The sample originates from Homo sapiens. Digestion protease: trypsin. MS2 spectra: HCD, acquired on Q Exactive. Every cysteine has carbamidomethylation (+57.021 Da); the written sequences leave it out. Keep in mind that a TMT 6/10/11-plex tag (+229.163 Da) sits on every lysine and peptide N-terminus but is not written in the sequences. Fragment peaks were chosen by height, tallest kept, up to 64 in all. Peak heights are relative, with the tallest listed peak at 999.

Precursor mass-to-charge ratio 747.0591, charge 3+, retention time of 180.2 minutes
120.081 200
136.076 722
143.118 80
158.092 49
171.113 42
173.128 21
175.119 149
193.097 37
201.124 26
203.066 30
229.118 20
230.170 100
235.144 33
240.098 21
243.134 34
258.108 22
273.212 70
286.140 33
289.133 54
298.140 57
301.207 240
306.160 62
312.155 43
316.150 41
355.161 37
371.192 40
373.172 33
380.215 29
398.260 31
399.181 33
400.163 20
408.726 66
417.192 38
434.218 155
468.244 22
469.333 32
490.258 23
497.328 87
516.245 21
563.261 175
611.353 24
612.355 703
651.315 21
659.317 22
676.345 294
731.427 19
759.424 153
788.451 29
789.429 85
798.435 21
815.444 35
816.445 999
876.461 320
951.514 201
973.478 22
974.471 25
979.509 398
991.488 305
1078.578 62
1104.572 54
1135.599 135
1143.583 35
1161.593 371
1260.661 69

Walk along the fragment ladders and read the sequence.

The precursor at m/z 747.0591, charge 3+, has a neutral mass of 2238.155 Da.

y series read C-terminus first; origin at water plus a proton (19.018):
y1 175.119: +156.101 = R
y2 306.160: +131.041 = M
y3 434.218: +128.058 = Q
y4 563.261: +129.043 = E
y5 676.345: +113.084 = L/I
y6 789.429: +113.084 = L/I
y7 876.461: +87.032 = S
y8 991.488: +115.027 = D
y9 1104.572: +113.084 = L/I
y10 1161.593: +57.021 = G
y11 1260.661: +99.068 = V
From the end of the y ladder to the whole peptide (MH+): 978.50 = a gap of unknown composition

Stepping through the b ions from the N-terminus, beginning from a proton (1.007):
b1 301.207: +300.200 = A with the terminal +229.16
b2 398.260: +97.053 = P
b3 497.328: +99.068 = V
b4 612.355: +115.027 = D
b5 759.424: +147.069 = F
b6 816.445: +57.021 = G
b7 979.509: +163.064 = Y
b8 1078.578: +99.069 = V
b9 1135.599: +57.021 = G

The peptide matched here is APVDFGYVGIDSILEQMR; its mass is calculated as 2238.156 Da. The masses do not tell L from I, so that choice is not read from the ladders.

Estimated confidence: 99%
Fragment matches: imm F 120.081, imm Y 136.076, int GI-CO 143.118, y1-NH3 158.092, int GI 171.113, int SI-CO 173.128, y1 175.119, int SI 201.124, int DS 203.066, int ID 229.118, whole tag 230.170, int EQ-H2O 240.098, int LE 243.134, int EQ 258.108, a1 273.212, int GID 286.140, y2-NH3 289.133, int IDS-H2O 298.140, b1 301.207, y2 306.160, int PVD 312.155, int IDS 316.150, int LEQ 371.192, int GIDS 373.172, b2 398.260, y3-NH3 417.192, y3 434.218, a3 469.333, b3 497.328, int PVDFG 516.245, y4 563.261, b4 612.355, y5-NH3 659.317, y5 676.345, a5 731.427, b5 759.424, a6 788.451, y6 789.429, b6-H2O 798.435, b6 816.445, y7 876.461, a7 951.514, y8-H2O 973.478, b7 979.509, y8 991.488, b8 1078.578, y9 1104.572, b9 1135.599, y10-H2O 1143.583, y10 1161.593, y11 1260.661